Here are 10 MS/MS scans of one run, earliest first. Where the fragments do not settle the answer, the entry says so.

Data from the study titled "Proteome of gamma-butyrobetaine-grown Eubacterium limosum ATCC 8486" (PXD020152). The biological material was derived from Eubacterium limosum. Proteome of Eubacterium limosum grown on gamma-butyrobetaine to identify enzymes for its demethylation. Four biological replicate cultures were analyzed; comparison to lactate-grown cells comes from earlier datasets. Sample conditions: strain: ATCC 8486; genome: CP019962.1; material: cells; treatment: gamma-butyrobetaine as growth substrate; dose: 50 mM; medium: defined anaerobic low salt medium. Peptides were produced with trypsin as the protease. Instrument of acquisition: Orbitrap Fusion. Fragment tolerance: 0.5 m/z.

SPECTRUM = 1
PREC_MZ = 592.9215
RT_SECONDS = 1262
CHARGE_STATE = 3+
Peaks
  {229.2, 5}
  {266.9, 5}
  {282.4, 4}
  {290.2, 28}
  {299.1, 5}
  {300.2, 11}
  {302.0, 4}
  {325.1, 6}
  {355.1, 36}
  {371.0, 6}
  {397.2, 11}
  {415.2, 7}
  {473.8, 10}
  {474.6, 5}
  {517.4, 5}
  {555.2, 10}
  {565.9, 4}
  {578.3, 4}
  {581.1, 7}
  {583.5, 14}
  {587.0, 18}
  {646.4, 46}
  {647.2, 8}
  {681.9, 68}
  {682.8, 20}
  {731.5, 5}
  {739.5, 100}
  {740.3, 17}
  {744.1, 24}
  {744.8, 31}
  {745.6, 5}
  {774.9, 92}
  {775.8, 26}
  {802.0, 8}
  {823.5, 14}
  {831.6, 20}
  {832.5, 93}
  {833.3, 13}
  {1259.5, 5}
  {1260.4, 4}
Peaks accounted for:
y2 +DR: 290.2
y8++: 473.8
y11++ +DDD: 646.4
y12++ +A: 681.9
y13++ +D: 739.5
y14++ +A: 774.9
y15++ +N(+0.98): 832.5
y15+++: 555.2
b2 +LN(+0.98): 229.2
b3 +A: 300.2
b4 +D: 415.2
b14++: 744.1
b15++ +D: 802.0
y15-H2O++: 823.5
b4-H2O: 397.2
precursor-H2O+++: 587.0
Best hit: LN(+0.98)ADADDDVNAEKDDR - firm, 98%
Error: -1.1 ppm
Stretches of unproven order: V9-D14

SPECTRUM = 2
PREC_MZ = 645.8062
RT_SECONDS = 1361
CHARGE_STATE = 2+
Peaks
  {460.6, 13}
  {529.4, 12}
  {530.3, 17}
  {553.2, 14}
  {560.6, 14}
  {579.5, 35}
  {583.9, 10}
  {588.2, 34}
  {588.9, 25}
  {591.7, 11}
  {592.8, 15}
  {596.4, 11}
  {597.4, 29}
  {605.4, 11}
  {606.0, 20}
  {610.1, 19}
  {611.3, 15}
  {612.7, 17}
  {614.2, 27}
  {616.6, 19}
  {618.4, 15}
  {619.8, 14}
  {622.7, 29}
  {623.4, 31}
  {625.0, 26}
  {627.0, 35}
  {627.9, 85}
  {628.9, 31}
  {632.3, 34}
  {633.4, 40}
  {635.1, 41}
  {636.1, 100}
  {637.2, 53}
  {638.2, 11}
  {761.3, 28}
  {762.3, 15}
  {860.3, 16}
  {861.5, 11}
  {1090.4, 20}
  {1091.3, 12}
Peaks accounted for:
y5: 632.3
y6 +E: 761.3
y7 +V: 860.3
y9 +DD: 1090.4
b5: 530.3
y6 iso1: 762.3
y9 iso1: 1091.3
Best hit: LSDDVEN(+0.98)QIEK - fair, 70% or LSDDVENQ(+0.98)IEK - speculative, 25%
Too few site-determining ions to place the modification firmly.
Source protein: Phosphoglucosamine mutase (glmM, A0AAC9QWW3)
Location: 119-129
Organism: Eubacterium limosum

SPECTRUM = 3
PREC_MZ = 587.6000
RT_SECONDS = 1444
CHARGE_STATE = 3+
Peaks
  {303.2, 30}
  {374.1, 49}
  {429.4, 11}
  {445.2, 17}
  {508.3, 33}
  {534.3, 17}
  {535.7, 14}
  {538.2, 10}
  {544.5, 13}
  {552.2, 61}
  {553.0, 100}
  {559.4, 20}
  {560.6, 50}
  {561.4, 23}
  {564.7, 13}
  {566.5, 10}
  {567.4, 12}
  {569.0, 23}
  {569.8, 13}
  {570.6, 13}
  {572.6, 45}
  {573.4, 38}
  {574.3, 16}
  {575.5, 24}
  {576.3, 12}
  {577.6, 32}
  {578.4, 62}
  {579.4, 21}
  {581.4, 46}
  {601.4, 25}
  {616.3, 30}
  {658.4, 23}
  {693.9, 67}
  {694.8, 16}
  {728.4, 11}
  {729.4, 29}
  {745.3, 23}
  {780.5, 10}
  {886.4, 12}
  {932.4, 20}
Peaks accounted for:
y3 +GAR: 303.2
y4 +A: 374.1
y5 +A: 445.2
y6 +N: 559.4
y7 +G: 616.3
y8 +E: 745.3
y11++ +DIE: 552.2
b7: 886.4
b8++ +E: 508.3
b9++ +E: 572.6
b10++ +G: 601.4
b12++ +NA: 693.9
b13++ +A: 729.4
b11++ or b5: 658.4
precursor-H2O+++: 581.4
Best hit: M(+15.99)EMHIDIEEGNAAGAR selected as M+1 - tentative, 50% or MEM(+15.99)HIDIEEGNAAGAR selected as M+1 - tentative, 50%
Too few site-determining ions to place the modification firmly.

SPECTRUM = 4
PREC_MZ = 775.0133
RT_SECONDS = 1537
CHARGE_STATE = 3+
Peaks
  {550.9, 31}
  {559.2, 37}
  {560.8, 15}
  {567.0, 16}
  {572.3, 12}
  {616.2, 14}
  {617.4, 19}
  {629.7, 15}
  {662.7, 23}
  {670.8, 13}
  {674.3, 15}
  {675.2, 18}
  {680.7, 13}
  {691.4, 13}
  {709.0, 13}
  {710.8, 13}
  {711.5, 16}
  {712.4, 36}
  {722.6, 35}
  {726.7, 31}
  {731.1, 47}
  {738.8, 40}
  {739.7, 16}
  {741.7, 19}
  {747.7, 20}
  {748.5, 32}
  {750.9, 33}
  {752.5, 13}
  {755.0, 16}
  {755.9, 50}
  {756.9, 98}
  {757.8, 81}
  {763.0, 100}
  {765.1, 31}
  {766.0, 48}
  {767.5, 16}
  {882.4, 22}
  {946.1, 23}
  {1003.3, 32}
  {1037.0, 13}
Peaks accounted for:
y5: 559.2
y17++: 946.1
y18++ +N: 1003.3
y19+++ +E: 712.4
b13++: 738.8
b16++ +ATD: 882.4
b6-H2O: 616.2
y6 or b12++: 674.3
Best hit: TSENDSDERIEAEATDPDLSK selected as M+1 - fair, 65%

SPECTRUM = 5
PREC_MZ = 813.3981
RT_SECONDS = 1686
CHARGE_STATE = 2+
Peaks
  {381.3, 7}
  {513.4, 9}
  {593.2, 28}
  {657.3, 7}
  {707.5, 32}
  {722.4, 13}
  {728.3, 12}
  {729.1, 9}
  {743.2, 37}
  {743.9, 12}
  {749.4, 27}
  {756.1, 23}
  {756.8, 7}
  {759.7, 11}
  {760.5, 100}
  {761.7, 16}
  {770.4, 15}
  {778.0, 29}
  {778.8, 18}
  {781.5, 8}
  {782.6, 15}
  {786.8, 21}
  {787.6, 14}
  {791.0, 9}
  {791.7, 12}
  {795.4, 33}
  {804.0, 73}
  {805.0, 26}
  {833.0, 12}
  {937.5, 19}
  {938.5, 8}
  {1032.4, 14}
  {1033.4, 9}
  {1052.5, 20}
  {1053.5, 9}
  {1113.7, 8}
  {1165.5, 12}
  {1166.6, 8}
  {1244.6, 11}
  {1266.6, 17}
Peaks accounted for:
y3 +FSK: 381.3
y5 +PD: 593.2
y6 +E: 722.4
y8 +SK: 937.5
y9 +D: 1052.5
y10 +L: 1165.5
y11 +T: 1266.6
y12++ +F: 707.5
y13++ +P: 756.1
b9: 1032.4
b11 +PD: 1244.6
precursor-H2O++: 804.0
y8 iso1: 938.5
b9 iso1: 1033.4
y9 iso1: 1053.5
y10 iso1: 1166.6
Best hit: NPFTLDSKEPDFSK selected as M+1 - firm, 99%
Source protein: Pyruvate:ferredoxin oxidoreductase (nifJ, A0AAC9W427)
Location: 1117-1130
Organism: Eubacterium limosum
Stretches of unproven order: S7-K8, P10-D11, F12-K14

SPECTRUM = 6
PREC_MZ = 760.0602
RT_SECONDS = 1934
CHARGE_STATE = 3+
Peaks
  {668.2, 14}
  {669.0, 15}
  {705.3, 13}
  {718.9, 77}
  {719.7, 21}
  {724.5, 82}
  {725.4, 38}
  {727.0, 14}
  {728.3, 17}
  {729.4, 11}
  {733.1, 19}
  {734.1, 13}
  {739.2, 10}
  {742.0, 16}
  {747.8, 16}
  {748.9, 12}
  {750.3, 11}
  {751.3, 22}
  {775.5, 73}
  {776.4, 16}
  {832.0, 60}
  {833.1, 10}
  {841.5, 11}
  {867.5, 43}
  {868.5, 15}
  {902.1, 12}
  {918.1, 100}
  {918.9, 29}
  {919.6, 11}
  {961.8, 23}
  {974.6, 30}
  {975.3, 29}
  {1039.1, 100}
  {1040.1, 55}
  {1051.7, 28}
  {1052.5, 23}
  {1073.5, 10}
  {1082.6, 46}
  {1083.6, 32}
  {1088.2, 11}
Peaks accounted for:
y11++: 668.2
y12++ +T: 718.9
y13++ +I: 775.5
y14++ +L: 832.0
y15++ +A: 867.5
y16++ +T: 918.1
y17++ +I: 974.6
y18++ +E: 1039.1
y19++ +S: 1082.6
b7: 728.3
b8 +I: 841.5
Best hit: ISEITALITDDDANPEYIKR selected as M+1 - firm, 99%
Source protein: HTH deoR-type domain-containing protein (B2M23_16205, A0AAC9QWP6)
Location: 226-245
Organism: Eubacterium limosum
Stretches of unproven order: D10-R20

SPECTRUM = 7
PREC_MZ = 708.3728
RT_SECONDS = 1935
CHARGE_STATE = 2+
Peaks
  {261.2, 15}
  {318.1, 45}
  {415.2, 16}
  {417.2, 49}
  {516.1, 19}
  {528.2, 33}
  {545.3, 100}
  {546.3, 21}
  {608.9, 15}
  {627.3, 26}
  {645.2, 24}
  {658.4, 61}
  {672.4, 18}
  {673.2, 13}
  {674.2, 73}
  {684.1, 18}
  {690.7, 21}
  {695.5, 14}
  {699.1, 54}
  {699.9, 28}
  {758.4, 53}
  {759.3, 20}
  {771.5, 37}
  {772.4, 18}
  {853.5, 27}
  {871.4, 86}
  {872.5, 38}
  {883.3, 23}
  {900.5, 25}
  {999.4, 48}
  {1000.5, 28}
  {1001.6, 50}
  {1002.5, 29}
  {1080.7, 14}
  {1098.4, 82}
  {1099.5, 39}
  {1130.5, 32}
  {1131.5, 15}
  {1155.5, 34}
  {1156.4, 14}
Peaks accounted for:
y2 +NK: 261.2
y3 +G: 318.1
y4 +V: 417.2
y5 +Q: 545.3
y6 +I: 658.4
y7 +L: 771.5
y8 +E: 900.5
y9 +T: 1001.6
y10 +E: 1130.5
b4: 415.2
b5 +T: 516.1
b6 +E: 645.2
b7 +L: 758.4
b8 +I: 871.4
b9 +Q: 999.4
b10 +V: 1098.4
b11 +G: 1155.5
y5-NH3: 528.2
precursor-H2O++: 699.1
y5 iso1: 546.3
b7 iso1: 759.3
y7 iso1: 772.4
b8 iso1: 872.5
b9 iso1: 1000.5
y9 iso1: 1002.5
b10 iso1: 1099.5
y10 iso1: 1131.5
b11 iso1: 1156.4
Best hit: N(+0.98)GIETELIQVGNK - firm, 98%
Error: +0.5 ppm
Source protein: Flavodoxin family protein (B2M23_09710, A0AAC9QUH4)
Location: 30-42
Organism: Eubacterium limosum
Stretches of unproven order: N1-I3, N12-K13

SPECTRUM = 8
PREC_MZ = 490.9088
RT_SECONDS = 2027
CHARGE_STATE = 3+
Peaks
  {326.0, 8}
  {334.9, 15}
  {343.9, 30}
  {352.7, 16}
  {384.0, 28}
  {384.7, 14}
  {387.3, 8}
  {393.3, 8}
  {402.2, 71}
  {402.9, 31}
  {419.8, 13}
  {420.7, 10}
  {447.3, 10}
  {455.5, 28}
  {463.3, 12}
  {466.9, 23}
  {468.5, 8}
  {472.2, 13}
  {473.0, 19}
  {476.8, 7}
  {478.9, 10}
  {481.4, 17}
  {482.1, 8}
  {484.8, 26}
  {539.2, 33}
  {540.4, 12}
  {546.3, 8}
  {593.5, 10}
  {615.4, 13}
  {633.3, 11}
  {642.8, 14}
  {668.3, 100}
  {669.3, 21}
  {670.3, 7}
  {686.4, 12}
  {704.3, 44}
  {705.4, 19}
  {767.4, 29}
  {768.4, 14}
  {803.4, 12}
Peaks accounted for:
y4: 539.2
y5 +E: 668.3
y6 +V: 767.4
y6++: 384.0
y7++ +A: 419.8
y8++ +S: 463.3
y10++ +LF: 593.5
y11++ +V: 642.8
b5: 546.3
b6 +S: 633.3
b7 +A: 704.3
b7++: 352.7
b8 +V: 803.4
b8++: 402.2
b9++ +E: 466.9
b8-H2O++: 393.3
y4 iso1: 540.4
y5 iso1: 669.3
b7 iso1: 705.4
y6 iso1: 768.4
Best hit: N(+0.98)AVLFSAVEDNYK - firm, 98%
Error: +0.5 ppm
Source protein: Acetyl-CoA decarbonylase/synthase complex subunit delta (acsD, A0AAC9QTQ6)
Location: 149-161
Organism: Eubacterium limosum
Stretches of unproven order: N1-A2, L4-F5, D10-K13

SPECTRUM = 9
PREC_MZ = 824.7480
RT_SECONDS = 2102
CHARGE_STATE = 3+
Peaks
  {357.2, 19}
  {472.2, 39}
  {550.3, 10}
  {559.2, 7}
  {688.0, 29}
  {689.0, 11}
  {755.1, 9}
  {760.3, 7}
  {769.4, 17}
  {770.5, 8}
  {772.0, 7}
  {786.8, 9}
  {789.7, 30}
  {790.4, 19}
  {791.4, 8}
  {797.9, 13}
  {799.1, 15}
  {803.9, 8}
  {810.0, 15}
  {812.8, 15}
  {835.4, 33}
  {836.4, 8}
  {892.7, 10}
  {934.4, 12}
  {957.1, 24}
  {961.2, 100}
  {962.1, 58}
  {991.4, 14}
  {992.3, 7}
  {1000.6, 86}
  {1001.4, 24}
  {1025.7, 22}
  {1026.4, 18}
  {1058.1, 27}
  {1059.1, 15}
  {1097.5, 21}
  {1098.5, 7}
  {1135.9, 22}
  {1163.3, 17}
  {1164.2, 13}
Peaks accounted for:
y3 +PIK: 357.2
y4 +D: 472.2
y5 +S: 559.2
y7 +FE: 835.4
y8 +V: 934.4
y9 +Y: 1097.5
y21+++: 786.8
b13++: 688.0
b14++ +Y: 769.4
b16++ +VF: 892.7
b17++ +E: 957.1
b18++ +S: 1000.6
b19++ +D: 1058.1
b21++ +PI: 1163.3
b14-H2O++: 760.3
b15-H2O++: 810.0
b18-H2O++: 991.4
y7 iso1: 836.4
y9 iso1: 1098.5
Best hit: LMTEGVKEWTGAAYVFESDPIK selected as M+1 - good, 90%
Stretches of unproven order: M2-A13, P20-I21

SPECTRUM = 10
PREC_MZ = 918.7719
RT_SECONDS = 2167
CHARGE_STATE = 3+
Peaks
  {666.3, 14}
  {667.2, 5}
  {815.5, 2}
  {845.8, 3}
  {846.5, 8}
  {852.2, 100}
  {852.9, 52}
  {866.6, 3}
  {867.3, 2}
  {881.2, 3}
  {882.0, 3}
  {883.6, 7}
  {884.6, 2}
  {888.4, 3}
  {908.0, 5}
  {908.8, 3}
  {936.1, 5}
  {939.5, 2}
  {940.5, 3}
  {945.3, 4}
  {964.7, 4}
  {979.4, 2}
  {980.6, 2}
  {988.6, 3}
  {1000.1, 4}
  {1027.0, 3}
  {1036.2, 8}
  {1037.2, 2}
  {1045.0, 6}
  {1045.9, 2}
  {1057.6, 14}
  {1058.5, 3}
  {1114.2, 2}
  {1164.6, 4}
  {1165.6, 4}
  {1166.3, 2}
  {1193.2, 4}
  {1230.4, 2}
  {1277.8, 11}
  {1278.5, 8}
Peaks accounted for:
y5: 666.3
y7 +SI: 866.6
y15++: 908.0
y16++ +L: 964.7
y17++ +A: 1000.1
y18++ +D: 1057.6
y19++ +L: 1114.2
y20++ +T: 1164.6
y22++ +PE: 1277.8
y22+++: 852.2
b9: 940.5
b18++: 988.6
b19++ +I: 1045.0
b19-H2O++: 1036.2
y5 iso1: 667.2
Best hit: LSPETLDALN(+0.98)AFHDESFSIPYC(+57.02)VK - tentative, 50%